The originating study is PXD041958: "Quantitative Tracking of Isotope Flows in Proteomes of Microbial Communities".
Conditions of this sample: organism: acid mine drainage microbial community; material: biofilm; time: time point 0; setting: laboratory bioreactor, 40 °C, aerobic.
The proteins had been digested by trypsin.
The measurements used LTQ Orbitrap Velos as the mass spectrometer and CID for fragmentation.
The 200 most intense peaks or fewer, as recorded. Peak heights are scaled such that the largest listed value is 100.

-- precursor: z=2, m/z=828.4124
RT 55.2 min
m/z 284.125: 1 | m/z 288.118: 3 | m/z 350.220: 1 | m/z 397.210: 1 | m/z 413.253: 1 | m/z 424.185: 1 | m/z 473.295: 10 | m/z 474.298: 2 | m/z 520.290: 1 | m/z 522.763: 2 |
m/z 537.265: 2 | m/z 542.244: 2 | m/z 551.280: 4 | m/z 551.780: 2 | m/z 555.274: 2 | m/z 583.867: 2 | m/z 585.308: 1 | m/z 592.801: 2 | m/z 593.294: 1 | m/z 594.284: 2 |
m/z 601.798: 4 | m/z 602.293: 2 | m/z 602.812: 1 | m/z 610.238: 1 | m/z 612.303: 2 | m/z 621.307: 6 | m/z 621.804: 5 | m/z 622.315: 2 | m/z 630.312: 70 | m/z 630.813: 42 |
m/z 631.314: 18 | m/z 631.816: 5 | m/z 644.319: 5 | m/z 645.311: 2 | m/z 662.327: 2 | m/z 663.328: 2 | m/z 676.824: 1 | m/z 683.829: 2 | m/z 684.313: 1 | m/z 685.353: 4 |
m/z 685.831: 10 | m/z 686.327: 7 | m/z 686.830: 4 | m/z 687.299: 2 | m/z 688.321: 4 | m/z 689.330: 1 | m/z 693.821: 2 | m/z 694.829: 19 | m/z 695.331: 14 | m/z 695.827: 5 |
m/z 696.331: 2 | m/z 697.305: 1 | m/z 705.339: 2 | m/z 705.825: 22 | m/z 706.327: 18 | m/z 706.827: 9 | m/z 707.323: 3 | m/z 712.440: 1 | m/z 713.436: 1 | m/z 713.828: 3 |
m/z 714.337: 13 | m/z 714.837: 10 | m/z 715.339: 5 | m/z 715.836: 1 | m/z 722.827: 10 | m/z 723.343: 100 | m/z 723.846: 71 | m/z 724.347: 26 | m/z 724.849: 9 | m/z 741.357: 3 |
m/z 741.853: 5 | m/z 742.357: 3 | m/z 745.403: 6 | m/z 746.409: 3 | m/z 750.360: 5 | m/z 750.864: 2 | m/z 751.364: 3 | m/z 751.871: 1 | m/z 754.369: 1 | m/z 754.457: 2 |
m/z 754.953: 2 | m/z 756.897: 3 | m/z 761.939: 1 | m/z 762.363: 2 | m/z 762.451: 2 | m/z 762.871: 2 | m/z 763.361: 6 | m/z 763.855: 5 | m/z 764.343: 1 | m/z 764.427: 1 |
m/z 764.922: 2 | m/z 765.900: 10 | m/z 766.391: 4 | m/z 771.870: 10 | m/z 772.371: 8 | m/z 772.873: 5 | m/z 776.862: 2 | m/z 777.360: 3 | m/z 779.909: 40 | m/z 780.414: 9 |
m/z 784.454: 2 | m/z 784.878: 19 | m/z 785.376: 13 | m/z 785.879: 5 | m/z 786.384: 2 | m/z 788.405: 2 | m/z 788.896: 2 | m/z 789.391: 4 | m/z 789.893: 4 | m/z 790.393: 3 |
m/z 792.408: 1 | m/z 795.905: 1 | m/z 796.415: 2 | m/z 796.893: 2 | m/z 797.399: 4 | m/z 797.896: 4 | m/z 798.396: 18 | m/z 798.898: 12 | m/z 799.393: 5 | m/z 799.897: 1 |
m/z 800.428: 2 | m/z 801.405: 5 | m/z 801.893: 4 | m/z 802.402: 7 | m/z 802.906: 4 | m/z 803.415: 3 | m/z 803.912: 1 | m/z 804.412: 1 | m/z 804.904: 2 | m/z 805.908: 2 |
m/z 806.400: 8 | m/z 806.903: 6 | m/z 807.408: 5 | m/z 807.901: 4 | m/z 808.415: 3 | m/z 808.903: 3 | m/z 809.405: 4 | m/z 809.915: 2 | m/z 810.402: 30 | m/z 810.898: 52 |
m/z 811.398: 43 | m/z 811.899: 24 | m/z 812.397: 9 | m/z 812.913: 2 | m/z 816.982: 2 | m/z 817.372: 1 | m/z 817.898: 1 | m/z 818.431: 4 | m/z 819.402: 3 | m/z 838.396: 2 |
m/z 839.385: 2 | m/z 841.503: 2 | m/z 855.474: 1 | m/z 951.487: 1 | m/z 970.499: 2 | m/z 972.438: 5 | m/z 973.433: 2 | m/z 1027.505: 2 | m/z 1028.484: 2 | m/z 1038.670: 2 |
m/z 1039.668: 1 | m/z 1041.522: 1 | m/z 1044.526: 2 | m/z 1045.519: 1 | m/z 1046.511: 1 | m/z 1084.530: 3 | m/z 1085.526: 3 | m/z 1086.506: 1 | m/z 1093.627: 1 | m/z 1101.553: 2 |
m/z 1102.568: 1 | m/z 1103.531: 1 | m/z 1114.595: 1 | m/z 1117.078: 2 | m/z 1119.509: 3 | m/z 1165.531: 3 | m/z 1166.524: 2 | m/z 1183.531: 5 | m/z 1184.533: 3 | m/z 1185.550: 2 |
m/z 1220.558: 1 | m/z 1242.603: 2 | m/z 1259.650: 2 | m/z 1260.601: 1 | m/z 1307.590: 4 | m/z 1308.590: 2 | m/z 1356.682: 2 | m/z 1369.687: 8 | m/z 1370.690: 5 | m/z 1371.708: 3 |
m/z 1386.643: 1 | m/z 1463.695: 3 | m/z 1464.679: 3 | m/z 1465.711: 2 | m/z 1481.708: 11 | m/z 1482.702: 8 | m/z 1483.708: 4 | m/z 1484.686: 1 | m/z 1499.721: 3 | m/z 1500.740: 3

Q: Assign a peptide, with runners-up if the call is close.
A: LPGEGTGPEICEAARR
Reliability: very high

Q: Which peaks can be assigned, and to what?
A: 284.13 int PGE, 288.12 int EGT, 397.21 b4, 473.30 y4, 474.30 y4 isotope, 522.76 y9²⁺, 537.27 b6-H2O, 551.28 y10²⁺, 551.78 y10²⁺ isotope, 555.27 b6, 585.31 y5-NH3, 592.80 y11-H2O²⁺, 593.29 y11-NH3²⁺, 594.28 b7-H2O, 601.80 y11²⁺, 612.30 b7, 621.31 y12-H2O²⁺, 621.80 y12-H2O²⁺ isotope, 630.31 y12²⁺, 630.81 y12²⁺ isotope, 631.31 y12²⁺ 2nd isotope, 631.82 y12²⁺ 3rd isotope, 685.83 y13-H2O²⁺, 686.33 y13-H2O²⁺ isotope, 686.83 y13-H2O²⁺ 2nd isotope, 688.32 y6-NH3, 689.33 y6-NH3 isotope, 694.83 y13²⁺, 695.33 y13²⁺ isotope, 695.83 y13²⁺ 2nd isotope, 696.33 y13²⁺ 3rd isotope, 705.34 y6, 714.34 y14-H2O²⁺, 714.84 y14-H2O²⁺ isotope, 715.34 y14-H2O²⁺ 2nd isotope, 715.84 y14-H2O²⁺ 3rd isotope, 723.34 y14²⁺, 723.85 y14²⁺ isotope, 724.35 y14²⁺ 2nd isotope, 724.85 y14²⁺ 3rd isotope, 741.36 b15²⁺, 741.85 b15²⁺ isotope, 742.36 b15²⁺ 2nd isotope, 762.87 y15-H2O²⁺, 763.36 y15-NH3²⁺, 771.87 y15²⁺, 772.37 y15²⁺ isotope, 772.87 y15²⁺ 2nd isotope, 800.43 y7-H2O, 801.41 y7-NH3, 810.40 a9, 818.43 y7, 819.40 precursor-H2O²⁺, 838.40 b9, 951.49 b10, 1027.51 y9-NH3, 1044.53 y9, 1084.53 y10-NH3, 1085.53 y10-NH3 isotope, 1101.55 y10, 1165.53 b12-H2O, 1166.52 b12-H2O isotope, 1183.53 b12, 1184.53 b12 isotope, 1242.60 y12-NH3, 1307.59 b14-H2O, 1308.59 b14-H2O isotope, 1463.70 b15-H2O, 1464.68 b15-NH3, 1481.71 b15, 1482.70 b15 isotope, 1483.71 b15 2nd isotope

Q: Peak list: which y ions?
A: y4, y6, y7, y9, y10, y11, y12, y13, y14 and y15.

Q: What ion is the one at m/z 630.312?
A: The annotation at m/z 630.312 is y12²⁺, which stands for the last 12 residues (GTGPEICEAARR), charge 2+.

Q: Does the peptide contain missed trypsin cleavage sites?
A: 1 left uncut: after R15.